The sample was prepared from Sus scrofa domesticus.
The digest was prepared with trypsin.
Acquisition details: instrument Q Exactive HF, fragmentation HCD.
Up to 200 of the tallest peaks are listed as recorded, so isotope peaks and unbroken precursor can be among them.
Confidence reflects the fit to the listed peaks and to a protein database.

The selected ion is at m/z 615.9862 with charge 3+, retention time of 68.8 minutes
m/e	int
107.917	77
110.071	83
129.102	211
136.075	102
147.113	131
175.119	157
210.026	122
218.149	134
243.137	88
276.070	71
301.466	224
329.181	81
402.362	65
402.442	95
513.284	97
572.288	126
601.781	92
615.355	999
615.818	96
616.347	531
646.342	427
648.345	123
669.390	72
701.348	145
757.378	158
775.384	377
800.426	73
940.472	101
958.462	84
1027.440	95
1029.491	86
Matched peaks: y1 +K 147.113; y2 +A 218.149; y6 646.342; y7 +E 775.384; b2++ +KK 129.102; b6 701.348; y3-H2O 329.181; y5-NH3 572.288; y7-H2O 757.378; b9-H2O 940.472; int(IE) 243.137
Top hit: KKVDDDVGTIEGLEEAK
Estimated probability: 0.90
Other contenders: nothing close
Formula: C78H132N20O31
Observed mass: 1844.937 Da
Residues the ladder does not order: V3-D6, V7-I10, G12-E15